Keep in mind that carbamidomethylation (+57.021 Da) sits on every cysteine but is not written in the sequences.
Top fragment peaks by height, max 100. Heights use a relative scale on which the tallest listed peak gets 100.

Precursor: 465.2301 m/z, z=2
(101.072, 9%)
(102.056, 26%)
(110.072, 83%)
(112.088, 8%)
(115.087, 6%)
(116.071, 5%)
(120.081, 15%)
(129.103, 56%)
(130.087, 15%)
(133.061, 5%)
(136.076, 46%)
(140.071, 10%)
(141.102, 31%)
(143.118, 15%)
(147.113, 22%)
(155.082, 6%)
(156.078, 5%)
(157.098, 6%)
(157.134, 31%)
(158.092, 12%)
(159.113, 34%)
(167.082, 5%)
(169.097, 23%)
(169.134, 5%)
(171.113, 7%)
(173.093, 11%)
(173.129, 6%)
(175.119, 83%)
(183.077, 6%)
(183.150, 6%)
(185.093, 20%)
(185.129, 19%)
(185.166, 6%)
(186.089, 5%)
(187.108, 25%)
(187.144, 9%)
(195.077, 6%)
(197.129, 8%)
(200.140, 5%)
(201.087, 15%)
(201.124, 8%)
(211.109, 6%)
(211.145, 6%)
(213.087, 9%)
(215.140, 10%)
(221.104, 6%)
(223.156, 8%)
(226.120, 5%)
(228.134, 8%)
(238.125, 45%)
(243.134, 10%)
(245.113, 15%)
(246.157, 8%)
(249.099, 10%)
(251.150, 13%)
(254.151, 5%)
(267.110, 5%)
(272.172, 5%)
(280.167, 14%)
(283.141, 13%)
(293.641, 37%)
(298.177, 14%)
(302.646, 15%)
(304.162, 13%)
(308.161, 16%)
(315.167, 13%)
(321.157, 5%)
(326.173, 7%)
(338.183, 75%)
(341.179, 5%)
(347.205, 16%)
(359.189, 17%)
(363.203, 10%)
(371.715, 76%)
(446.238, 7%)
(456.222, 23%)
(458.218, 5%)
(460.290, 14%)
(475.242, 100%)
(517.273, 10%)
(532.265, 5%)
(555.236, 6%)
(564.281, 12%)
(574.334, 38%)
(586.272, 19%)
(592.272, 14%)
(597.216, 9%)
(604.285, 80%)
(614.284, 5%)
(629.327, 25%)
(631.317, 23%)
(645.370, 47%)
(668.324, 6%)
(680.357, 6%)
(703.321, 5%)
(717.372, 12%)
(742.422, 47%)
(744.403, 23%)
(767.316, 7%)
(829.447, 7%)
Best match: EPVEHYR [more likely than not, 75%]; else something unlisted [less likely, 25%]
Measured neutral mass: 928.446 Da
Marked peaks:
y3 475.242
y1 175.119
H immonium 110.072
y4 604.285
y2 338.183
Y immonium 136.076
y4-H2O²⁺ 293.641
a1 102.056
precursor-H2O²⁺ 456.222
y4-H2O 586.272
b3-H2O 308.161
y4²⁺ 302.646
a3 298.177
b5 592.272
a5 564.281
y1-NH3 158.092
R-NH3 immonium 112.088
b3 326.173
y3-NH3 458.218
y2-NH3 321.157

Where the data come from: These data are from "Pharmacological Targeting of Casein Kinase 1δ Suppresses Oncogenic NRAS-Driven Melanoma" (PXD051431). The sample derives from Homo sapiens. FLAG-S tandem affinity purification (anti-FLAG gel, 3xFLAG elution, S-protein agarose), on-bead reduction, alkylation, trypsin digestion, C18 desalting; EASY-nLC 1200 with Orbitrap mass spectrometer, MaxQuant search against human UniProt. The sample: strain: SK-MEL-103; material: cells; treatment: bait: empty vector (FLAG-S); extract: tandem affinity purification (anti-FLAG then S-protein). Proteolysis was carried out with trypsin. Precursors were fragmented using HCD; instrument: Q Exactive.